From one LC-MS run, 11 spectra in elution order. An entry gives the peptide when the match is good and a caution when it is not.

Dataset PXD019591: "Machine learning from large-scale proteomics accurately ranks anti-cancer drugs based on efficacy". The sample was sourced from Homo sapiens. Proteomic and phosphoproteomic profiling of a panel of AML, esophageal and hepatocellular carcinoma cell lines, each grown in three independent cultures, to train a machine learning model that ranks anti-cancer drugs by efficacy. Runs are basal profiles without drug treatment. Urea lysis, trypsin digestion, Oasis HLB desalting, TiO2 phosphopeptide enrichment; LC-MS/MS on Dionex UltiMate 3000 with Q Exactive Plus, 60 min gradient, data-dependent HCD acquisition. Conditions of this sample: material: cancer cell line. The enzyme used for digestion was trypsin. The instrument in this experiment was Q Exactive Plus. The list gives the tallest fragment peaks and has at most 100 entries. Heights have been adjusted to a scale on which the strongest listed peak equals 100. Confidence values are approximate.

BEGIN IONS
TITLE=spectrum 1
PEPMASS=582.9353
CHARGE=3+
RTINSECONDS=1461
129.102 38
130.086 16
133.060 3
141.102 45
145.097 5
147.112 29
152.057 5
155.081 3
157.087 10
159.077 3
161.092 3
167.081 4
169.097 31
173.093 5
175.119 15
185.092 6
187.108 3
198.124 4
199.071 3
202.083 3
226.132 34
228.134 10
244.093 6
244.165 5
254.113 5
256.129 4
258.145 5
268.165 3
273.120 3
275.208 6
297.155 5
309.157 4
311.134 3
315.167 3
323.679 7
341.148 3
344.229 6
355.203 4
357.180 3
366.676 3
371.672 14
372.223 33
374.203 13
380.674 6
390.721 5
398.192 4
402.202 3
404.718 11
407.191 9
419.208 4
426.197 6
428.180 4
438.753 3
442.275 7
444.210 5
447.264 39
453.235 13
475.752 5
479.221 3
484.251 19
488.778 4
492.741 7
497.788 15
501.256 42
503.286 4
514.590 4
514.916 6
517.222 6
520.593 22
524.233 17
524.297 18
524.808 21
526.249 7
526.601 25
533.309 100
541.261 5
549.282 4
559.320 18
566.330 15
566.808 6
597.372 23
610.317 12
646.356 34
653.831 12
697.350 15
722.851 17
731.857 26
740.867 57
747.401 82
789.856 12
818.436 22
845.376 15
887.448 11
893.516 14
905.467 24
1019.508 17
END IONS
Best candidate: APSSSSLNSATSSQS[+79.9663]KK
Reliability: 70%
Other contenders: APSSSSLNSATSS[+79.9663]QSKK, probability 25%
The site of the modification is ambiguous.
Protein match: DnaJ homolog subfamily C member 21 (DNAJC21, Q5F1R6)
Location: 509-525
Fragment annotation for the leading candidate: 129.102 is y1-H2O, 130.086 is y1-NH3, 141.102 is a2, 147.112 is y1, 169.097 is b2, 228.134 is a3, 256.129 is b3, 273.120 is int NSA, 275.208 is y2, 297.155 is int SLN-H2O, 315.167 is int SLN, 323.679 is y6-H3PO4 2+, 344.229 is y3-H3PO4, 374.203 is y7-H3PO4 2+, 453.235 is y9-H3PO4 2+, 517.222 is b6, 559.320 is y5-H3PO4, 610.317 is y12-H3PO4 2+, 646.356 is y6-H3PO4, 653.831 is y13-H3PO4 2+, 697.350 is y14-H3PO4 2+, 740.867 is y15-H3PO4 2+, 747.401 is y7-H3PO4, 789.856 is y15 2+, 818.436 is y8-H3PO4, 845.376 is y7, 905.467 is y9-H3PO4, 1019.508 is y10-H3PO4

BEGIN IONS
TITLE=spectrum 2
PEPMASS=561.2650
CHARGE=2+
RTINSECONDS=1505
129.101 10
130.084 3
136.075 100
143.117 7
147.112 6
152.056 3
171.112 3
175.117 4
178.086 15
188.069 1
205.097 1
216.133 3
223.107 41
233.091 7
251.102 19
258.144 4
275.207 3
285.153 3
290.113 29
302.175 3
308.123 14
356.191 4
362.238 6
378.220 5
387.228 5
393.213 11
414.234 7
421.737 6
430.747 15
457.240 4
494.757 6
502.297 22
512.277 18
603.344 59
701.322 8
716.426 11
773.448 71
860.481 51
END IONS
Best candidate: YSGLTAS[+79.9663]SKK
Reliability: 95%
Other contenders: none found
Mods: phosphorylation on S7
Protein match: Uncharacterized protein KIAA1143 (KIAA1143, Q96AT1)
Location: 109-118
Fragment annotation: 129.101 is y1-H2O, 130.084 is y1-NH3, 136.075 is Imm-Y, 143.117 is int GL-CO, 147.112 is y1, 171.112 is int GL, 216.133 is int SK, 223.107 is a2, 233.091 is b2-H2O, 251.102 is b2, 258.144 is int SGL, 275.207 is y2, 290.113 is b3-H2O, 302.175 is y6-H3PO4 2+, 308.123 is b3, 362.238 is y3, 387.228 is y8-H3PO4 2+, 430.747 is y9-H3PO4 2+, 502.297 is y5-H3PO4, 512.277 is p-H3PO4 2+, 603.344 is y6-H3PO4, 701.322 is y6, 716.426 is y7-H3PO4, 773.448 is y8-H3PO4, 860.481 is y9-H3PO4

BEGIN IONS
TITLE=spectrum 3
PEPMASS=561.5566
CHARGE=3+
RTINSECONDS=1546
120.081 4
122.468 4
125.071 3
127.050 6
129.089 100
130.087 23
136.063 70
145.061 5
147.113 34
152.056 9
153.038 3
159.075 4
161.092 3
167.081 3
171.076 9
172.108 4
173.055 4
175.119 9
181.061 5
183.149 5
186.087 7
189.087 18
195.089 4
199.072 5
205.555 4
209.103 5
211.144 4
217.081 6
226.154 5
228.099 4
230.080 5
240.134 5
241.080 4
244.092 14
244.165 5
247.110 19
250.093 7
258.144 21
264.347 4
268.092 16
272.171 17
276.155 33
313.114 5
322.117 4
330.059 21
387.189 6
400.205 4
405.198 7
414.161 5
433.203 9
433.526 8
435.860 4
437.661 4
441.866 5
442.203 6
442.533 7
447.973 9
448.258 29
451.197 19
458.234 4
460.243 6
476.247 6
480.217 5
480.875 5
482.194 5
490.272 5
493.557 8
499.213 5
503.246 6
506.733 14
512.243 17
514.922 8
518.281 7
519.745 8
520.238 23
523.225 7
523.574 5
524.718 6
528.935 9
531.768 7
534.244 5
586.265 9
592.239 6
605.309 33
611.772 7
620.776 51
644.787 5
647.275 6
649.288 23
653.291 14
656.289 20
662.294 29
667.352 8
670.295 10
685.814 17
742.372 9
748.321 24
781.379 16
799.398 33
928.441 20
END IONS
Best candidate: AGDTS[+79.9663]DQEGHSLEEK
Reliability: 90%
Other contenders: AGDT[+79.9663]SDQEGHSLEEK, probability 5%
The site of the modification is ambiguous.
Mods: phosphorylation on S5
Protein match: ETS-related transcription factor Elf-4 (ELF4, Q99607)
Location: 147-161
Fragment annotation for the leading candidate: 130.087 is y1-NH3, 147.113 is y1, 244.092 is b3, 258.144 is y2-H2O, 276.155 is y2, 387.189 is y3-H2O, 400.205 is y7 2+, 405.198 is y3, 414.161 is b5-H3PO4, 518.281 is y4, 519.745 is y9-H2O 2+, 520.238 is y9-NH3 2+, 586.265 is y10 2+, 605.309 is y5, 620.776 is y11-H3PO4 2+, 742.372 is y6, 781.379 is y7-H2O, 799.398 is y7, 928.441 is y8

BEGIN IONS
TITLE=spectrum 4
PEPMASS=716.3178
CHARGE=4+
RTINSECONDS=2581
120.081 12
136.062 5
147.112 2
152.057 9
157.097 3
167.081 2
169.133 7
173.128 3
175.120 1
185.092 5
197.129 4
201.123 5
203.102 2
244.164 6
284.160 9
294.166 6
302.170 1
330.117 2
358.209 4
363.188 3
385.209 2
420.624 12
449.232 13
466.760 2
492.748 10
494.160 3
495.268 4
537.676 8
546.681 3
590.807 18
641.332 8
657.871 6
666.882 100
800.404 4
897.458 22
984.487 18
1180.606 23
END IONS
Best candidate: RHS[+79.9663]S[+79.9663]ETFSSTTTVTPVSPSFAHNPK
Reliability: 50%
Other contenders: RHS[+79.9663]SETFS[+79.9663]STTTVTPVSPSFAHNPK, probability 10%; RHS[+79.9663]SET[+79.9663]FSSTTTVTPVSPSFAHNPK, probability 5%; RHSS[+79.9663]ETFS[+79.9663]STTTVTPVSPSFAHNPK, probability 5%
The site of the modification is ambiguous.
Fragment annotation for the leading candidate: 120.081 is Imm-F, 147.112 is y1, 157.097 is int SP-CO, 167.081 is int SP-H2O, 169.133 is int PV-CO, 173.128 is int TV-CO, 185.092 is int SP, 197.129 is int PV, 201.123 is int TV, 203.102 is int TT, 244.164 is y2, 284.160 is int PVS, 294.166 is b2, 302.170 is int TTV, 330.117 is b5-H3PO4 2+, 358.209 is y3, 363.188 is b3-H3PO4, 385.209 is int TPVS, 420.624 is b6-H2O 2+, 449.232 is y8 2+, 492.748 is y9 2+, 494.160 is b7-H2O 2+, 495.268 is y4, 537.676 is b8-H2O 2+, 546.681 is b8 2+, 590.807 is y11 2+, 641.332 is y12 2+, 800.404 is y7, 897.458 is y8, 984.487 is y9, 1180.606 is y11

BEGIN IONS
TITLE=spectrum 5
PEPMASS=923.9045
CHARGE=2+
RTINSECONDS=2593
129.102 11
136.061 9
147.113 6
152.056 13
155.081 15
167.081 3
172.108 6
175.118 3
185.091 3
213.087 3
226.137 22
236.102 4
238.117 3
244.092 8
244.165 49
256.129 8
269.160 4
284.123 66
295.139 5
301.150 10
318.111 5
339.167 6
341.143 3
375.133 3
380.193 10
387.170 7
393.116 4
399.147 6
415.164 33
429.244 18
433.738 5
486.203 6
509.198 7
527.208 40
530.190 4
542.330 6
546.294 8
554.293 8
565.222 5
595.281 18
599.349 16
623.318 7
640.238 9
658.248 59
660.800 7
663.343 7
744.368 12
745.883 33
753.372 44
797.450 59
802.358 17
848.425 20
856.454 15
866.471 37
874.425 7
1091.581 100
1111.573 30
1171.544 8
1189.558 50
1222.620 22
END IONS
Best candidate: AGDPGEMPQS[+79.9663]PTGLGQPK
Reliability: 99%
Other contenders: none found
Mods: phosphorylation on S10
Protein match: Bromodomain adjacent to zinc finger domain protein 2A (BAZ2A, Q9UIF9)
Location: 1388-1405
Fragment annotation: 129.102 is y1-H2O, 147.113 is y1, 155.081 is int PG, 185.091 is int DP-CO, 213.087 is int DP, 238.117 is int PTG-H2O, 244.092 is b3, 244.165 is y2, 256.129 is int PTG, 284.123 is int PGE, 318.111 is int GEM, 341.143 is b4, 393.116 is int PQS[+79.9663], 399.147 is int DPGE, 415.164 is int PGEM, 429.244 is y4, 433.738 is y9-H3PO4 2+, 486.203 is int EMPQ, 509.198 is b6-H2O, 527.208 is b6, 542.330 is y5, 546.294 is y11-H3PO4 2+, 554.293 is int PTGLGQ, 595.281 is y11 2+, 599.349 is y6, 640.238 is b7-H2O, 658.248 is b7, 660.800 is y12 2+, 753.372 is y15-H3PO4 2+, 797.450 is y8, 802.358 is y15 2+, 866.471 is y9-H3PO4, 1091.581 is y11-H3PO4, 1171.544 is y11-H2O, 1189.558 is y11, 1222.620 is y12-H3PO4

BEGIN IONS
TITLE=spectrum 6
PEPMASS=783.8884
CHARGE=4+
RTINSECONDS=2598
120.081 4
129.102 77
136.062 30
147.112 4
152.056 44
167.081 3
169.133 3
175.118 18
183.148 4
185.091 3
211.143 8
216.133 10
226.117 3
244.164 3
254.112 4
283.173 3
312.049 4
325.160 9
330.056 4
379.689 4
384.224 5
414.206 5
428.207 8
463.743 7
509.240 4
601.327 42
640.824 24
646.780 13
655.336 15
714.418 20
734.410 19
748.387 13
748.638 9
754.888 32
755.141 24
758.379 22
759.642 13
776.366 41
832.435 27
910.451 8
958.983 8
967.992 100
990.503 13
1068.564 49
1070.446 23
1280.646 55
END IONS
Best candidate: [-17.0265]-QGRPSPTSPVKPSS[+79.9663]PASKPDGPAELPLTDR
Reliability: 45%
Other contenders: [-17.0265]-QGRPSPTS[+79.9663]PVKPSSPASKPDGPAELPLTDR, probability 30%; [-17.0265]-QGRPSPTSPVKPS[+79.9663]SPASKPDGPAELPLTDR, probability 10%; [-17.0265]-QGRPSPT[+79.9663]SPVKPSSPASKPDGPAELPLTDR, probability 5%
The site of the modification is ambiguous.
Protein match: Rap guanine nucleotide exchange factor 1 (RAPGEF1, Q13905)
Location: 210-239
Fragment annotation for the leading candidate: 175.118 is y1, 226.117 is int GPA, 325.160 is b3, 384.224 is int PASK, 509.240 is b5, 601.327 is y5, 640.824 is y12 2+, 714.418 is y6, 748.387 is y14 2+, 776.366 is b8-H2O, 832.435 is y16 2+, 910.451 is y18-H3PO4 2+, 958.983 is y19-H3PO4 2+, 990.503 is b10, 1068.564 is y10, 1280.646 is y12

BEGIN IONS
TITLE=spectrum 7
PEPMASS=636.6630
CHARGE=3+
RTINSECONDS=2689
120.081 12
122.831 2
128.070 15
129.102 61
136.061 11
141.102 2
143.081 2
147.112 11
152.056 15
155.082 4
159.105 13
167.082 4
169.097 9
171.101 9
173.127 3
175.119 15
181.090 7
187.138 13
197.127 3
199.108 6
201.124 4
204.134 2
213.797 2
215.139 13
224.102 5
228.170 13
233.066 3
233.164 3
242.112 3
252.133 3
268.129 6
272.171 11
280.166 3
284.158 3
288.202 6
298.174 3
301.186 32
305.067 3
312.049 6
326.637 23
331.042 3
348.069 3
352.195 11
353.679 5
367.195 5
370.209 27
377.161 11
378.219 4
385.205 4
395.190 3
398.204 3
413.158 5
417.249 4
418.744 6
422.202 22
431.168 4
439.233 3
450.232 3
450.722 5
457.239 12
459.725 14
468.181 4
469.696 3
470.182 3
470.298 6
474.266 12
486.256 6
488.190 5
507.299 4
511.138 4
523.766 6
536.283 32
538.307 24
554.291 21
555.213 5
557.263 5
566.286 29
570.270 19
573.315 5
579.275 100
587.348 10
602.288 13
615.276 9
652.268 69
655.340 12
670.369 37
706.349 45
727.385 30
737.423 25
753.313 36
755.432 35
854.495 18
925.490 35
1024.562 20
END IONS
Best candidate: VKLESPTVSTLTPSS[+79.9663]PGK
Reliability: 98%
Other contenders: none found
Mods: phosphorylation on S15
Protein match: Pyrroline-5-carboxylate reductase 2 (PYCR2, Q96C36)
Location: 290-307
Fragment annotation: 129.102 is y1-H2O, 147.112 is y1, 204.134 is y2, 228.170 is b2, 280.166 is int PTV-H2O, 284.158 is y3-NH3, 298.174 is int PTV, 301.186 is y3, 326.637 is y6 2+, 370.209 is y4-H3PO4, 377.161 is y7 2+, 378.219 is b7 2+, 385.205 is int SPTV, 418.744 is b8-H2O 2+, 457.239 is y5-H3PO4, 468.181 is y4, 470.298 is b4, 486.256 is int PTVST, 554.291 is y6-H3PO4, 555.213 is y5, 652.268 is y6, 655.340 is y7-H3PO4, 737.423 is b7-H2O, 753.313 is y7, 755.432 is b7, 854.495 is b8, 1024.562 is b10-H2O

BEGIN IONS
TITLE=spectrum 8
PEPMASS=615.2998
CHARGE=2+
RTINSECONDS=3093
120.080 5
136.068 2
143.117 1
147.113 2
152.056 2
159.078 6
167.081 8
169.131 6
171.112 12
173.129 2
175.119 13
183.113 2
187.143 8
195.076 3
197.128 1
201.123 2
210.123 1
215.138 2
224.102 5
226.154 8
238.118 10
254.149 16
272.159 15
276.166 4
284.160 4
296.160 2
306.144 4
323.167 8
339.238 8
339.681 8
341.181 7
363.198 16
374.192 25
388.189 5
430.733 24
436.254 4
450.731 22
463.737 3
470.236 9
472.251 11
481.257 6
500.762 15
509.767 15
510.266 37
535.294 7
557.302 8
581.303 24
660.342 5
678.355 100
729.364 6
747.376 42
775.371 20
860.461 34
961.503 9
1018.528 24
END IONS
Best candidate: LGTLS[+79.9663]PAFSTR
Reliability: 99%
Other contenders: none found
Mods: phosphorylation on S5
Protein match: Staphylococcal nuclease domain-containing protein 1 (SND1, Q7KZF4)
Location: 777-787
Fragment annotation: 120.080 is Imm-F, 143.117 is a2, 159.078 is int GT, 171.112 is b2, 175.119 is y1, 187.143 is int TL-CO, 197.128 is int TL-H2O, 215.138 is int TL, 254.149 is b3-H2O, 272.159 is b3, 276.166 is y2, 306.144 is int AFS, 339.681 is y6 2+, 363.198 is y3, 374.192 is y7-H3PO4 2+, 430.733 is y8-H3PO4 2+, 481.257 is y9-H3PO4 2+, 509.767 is y10-H3PO4 2+, 510.266 is y4, 581.303 is y5, 660.342 is y6-H2O, 678.355 is y6, 747.376 is y7-H3PO4, 860.461 is y8-H3PO4, 961.503 is y9-H3PO4, 1018.528 is y10-H3PO4

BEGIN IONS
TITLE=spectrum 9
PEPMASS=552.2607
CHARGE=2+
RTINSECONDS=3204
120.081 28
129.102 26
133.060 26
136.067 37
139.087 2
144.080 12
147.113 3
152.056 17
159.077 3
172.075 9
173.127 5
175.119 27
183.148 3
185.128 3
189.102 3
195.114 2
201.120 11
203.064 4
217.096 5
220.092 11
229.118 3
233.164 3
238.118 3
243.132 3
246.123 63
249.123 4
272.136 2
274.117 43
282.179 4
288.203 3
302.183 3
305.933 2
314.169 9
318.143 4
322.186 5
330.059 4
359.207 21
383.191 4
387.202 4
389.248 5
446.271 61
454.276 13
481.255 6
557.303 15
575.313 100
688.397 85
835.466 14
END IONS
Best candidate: TS[+79.9663]FLEGTLR
Reliability: 60%
Other contenders: T[+79.9663]SFLEGTLR, probability 40%
The site of the modification is ambiguous.
Protein match: Unconventional myosin-X (MYO10, Q9HD67)
Location: 1882-1890
Fragment annotation for the leading candidate: 120.081 is Imm-F, 159.077 is int GT, 175.119 is y1, 243.132 is int LE, 288.203 is y2, 318.143 is b3-H3PO4, 389.248 is y3, 446.271 is y4, 557.303 is y5-H2O, 575.313 is y5, 688.397 is y6, 835.466 is y7

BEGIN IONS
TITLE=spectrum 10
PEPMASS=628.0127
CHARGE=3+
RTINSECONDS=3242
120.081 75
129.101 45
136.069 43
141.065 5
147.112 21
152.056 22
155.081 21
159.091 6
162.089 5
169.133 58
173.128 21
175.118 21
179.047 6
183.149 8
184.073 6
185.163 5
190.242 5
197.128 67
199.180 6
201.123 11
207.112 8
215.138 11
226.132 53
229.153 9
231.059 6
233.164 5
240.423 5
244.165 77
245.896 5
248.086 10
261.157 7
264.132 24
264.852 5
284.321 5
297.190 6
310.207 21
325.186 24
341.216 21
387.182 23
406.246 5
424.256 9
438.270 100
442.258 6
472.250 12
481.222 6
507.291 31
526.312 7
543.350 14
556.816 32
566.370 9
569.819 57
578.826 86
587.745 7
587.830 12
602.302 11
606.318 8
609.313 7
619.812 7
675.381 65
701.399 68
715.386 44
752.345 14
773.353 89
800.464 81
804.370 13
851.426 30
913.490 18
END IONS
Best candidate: KTVFPGAVPVLPAS[+79.9663]PPPK
Reliability: 90%
Other contenders: none found
Mods: phosphorylation on S14
Protein match: Epidermal growth factor receptor substrate 15-like 1 (EPS15L1, Q9UBC2)
Location: 216-233
Fragment annotation: 120.081 is Imm-F, 129.101 is y1-H2O, 147.112 is y1, 244.165 is y2, 325.186 is int PGAV, 341.216 is y3, 387.182 is y7 2+, 438.270 is y4, 507.291 is y5-H3PO4, 675.381 is y7-H3PO4, 701.399 is b7, 773.353 is y7, 800.464 is b8

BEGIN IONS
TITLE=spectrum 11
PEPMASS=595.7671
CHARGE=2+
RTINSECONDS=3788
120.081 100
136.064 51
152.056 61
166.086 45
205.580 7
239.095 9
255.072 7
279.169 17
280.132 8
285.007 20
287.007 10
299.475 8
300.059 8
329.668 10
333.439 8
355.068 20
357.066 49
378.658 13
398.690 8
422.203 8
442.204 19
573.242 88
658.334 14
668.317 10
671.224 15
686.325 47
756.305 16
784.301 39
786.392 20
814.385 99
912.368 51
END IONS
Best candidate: S[+79.9663]RESMIQLF
Reliability: 50%
Other contenders: SRES[+79.9663]MIQLF, probability 50%
The site of the modification is ambiguous.
Fragment annotation for the leading candidate: 120.081 is Imm-F, 166.086 is y1, 279.169 is y2, 442.204 is b4-H3PO4, 573.242 is b5-H3PO4, 671.224 is b5, 686.325 is b6-H3PO4, 756.305 is a6, 784.301 is b6, 814.385 is b7-H3PO4, 912.368 is b7